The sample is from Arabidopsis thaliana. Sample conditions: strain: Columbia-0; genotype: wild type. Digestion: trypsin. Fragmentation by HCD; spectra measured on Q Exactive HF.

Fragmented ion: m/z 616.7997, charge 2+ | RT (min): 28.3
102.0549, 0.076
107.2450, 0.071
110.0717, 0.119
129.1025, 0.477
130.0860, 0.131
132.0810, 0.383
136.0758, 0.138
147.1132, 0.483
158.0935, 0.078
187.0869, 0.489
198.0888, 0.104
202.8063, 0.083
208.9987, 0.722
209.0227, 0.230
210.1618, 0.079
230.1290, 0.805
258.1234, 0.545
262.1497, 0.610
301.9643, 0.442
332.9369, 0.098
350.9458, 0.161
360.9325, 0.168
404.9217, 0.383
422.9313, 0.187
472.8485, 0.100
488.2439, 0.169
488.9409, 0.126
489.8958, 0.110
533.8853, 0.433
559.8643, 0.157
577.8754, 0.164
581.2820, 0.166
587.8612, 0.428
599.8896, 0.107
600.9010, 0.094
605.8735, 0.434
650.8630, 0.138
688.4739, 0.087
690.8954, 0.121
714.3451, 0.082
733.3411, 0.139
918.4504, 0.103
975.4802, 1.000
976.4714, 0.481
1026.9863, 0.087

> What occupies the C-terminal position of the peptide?
K, that is, lysine.

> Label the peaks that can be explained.
y9 (975.4802) | a2 (230.1290) | b2 (258.1234) | y1 (147.1132) | y1-H2O (129.1025) | y9 2+ (488.2439) | y10 2+ (581.2820) | y6 (733.3411) | y1-NH3 (130.0860) | y8 (918.4504) | imm E (102.0549)

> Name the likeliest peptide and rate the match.
AWGGKEENVDK (near certain)

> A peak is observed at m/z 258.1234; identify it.
m/z 258.1234 is assigned as b2, that is, the first 2 residues (AW), charge 1+.